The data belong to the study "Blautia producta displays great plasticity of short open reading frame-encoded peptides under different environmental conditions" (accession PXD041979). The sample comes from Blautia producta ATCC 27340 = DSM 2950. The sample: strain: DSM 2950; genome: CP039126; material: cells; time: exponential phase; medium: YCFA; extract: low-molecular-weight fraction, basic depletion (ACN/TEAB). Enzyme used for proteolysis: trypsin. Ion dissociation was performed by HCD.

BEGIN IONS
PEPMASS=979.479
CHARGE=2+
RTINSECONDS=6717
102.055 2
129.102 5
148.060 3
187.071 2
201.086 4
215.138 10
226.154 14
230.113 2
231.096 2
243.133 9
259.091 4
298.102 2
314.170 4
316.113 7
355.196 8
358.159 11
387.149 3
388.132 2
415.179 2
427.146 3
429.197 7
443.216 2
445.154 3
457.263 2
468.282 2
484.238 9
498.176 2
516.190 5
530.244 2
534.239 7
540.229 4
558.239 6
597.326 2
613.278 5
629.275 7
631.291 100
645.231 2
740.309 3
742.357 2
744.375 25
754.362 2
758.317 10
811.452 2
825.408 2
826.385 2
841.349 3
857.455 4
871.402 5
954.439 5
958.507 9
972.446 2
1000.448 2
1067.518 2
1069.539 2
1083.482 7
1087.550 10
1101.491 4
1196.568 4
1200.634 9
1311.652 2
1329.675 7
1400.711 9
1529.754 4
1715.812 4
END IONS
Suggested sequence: LEDAEAELETLLPKEEE, 0.99
Share of listed intensity explained: 88%
Backbone bonds with an ion: 13 of 16
From protein: Uncharacterized protein (GXM18_17650, A0ABX6JER7)
Organism: Blautia producta
Observed mass: 1956.943 Da
Order not fixed by the main ion series: L1-E2, K14-E16
Peak identities: 102.055 -> immonium E, 148.060 -> y1, 187.071 -> internal-DA, 201.086 -> internal-AE, 215.138 -> a2, 226.154 -> internal-PK, 231.096 -> internal-ET, 243.133 -> b2, 259.091 -> y2-H2O, 298.102 -> internal-EDA-H2O, 314.170 -> internal-AEL, 316.113 -> internal-EDA, 355.196 -> internal-PKE, 358.159 -> b3, 387.149 -> internal-DAEA, 388.132 -> y3-H2O, 429.197 -> b4, 445.154 -> internal-EDAE, 457.263 -> internal-LETL, 468.282 -> internal-LPKE, 484.238 -> internal-PKEE, 530.244 -> a5, 534.239 -> y4, 540.229 -> b5-H2O, 558.239 -> b5, 613.278 -> y5-H2O, 629.275 -> b6, 631.291 -> y5, 740.309 -> b7-H2O, 744.375 -> y6, 758.317 -> b7, 857.455 -> y7, 871.402 -> b8, 958.507 -> y8, 972.446 -> a9, 1000.448 -> b9, 1069.539 -> y9-H2O, 1083.482 -> b10-H2O, 1087.550 -> y9, 1101.491 -> b10, 1196.568 -> b11-H2O, 1200.634 -> y10, 1329.675 -> y11, 1400.711 -> y12, 1529.754 -> y13, 1715.812 -> y15